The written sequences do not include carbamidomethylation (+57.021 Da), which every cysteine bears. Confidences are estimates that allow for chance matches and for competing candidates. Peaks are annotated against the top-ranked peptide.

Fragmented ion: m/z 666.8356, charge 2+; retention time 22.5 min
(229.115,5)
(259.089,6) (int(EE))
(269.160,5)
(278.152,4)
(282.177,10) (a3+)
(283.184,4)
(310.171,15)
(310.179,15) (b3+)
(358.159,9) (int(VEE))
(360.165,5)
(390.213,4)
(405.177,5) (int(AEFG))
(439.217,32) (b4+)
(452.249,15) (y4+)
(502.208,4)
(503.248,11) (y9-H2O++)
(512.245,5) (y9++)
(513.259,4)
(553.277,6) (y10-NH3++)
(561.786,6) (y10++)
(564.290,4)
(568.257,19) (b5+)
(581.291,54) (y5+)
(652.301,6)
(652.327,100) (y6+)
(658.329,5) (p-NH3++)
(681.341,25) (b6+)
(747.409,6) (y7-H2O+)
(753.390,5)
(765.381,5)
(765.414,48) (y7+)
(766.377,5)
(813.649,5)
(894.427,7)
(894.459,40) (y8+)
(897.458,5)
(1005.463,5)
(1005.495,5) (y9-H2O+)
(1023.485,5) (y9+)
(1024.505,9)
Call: [Gln->pyro-Glu]-QVVEEIAEFGTK 0.99
Mods: cyclisation to pyroglutamate on the N-terminus
Elemental formula: C60H93N13O21
Bond coverage: 7 of 11
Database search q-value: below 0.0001
Protein: Biosynthetic arginine decarboxylase (speA, B2UM33)
Residues whose order the peaks leave open: Q1-V2, F9-K12

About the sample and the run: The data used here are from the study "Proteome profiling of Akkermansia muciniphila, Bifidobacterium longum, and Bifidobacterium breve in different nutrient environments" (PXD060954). The biological source of the sample is Akkermansia muciniphila ATCC BAA-835. Cell pellets lysed in 8 M urea, reduced, FASP alkylation and trypsin digestion, C18 ZipTip desalting; nanoElute C18 (25 cm Aurora) separation on a timsTOF Pro in positive DDA-PASEF mode; spectral counting (NSAF) quantification. Sample conditions: strain: ATCC BAA-835; treatment: monoculture; medium: BHI base medium; material: cell pellet; time: 24 h. The protease here was trypsin. The peptides were measured on timsTOF Pro.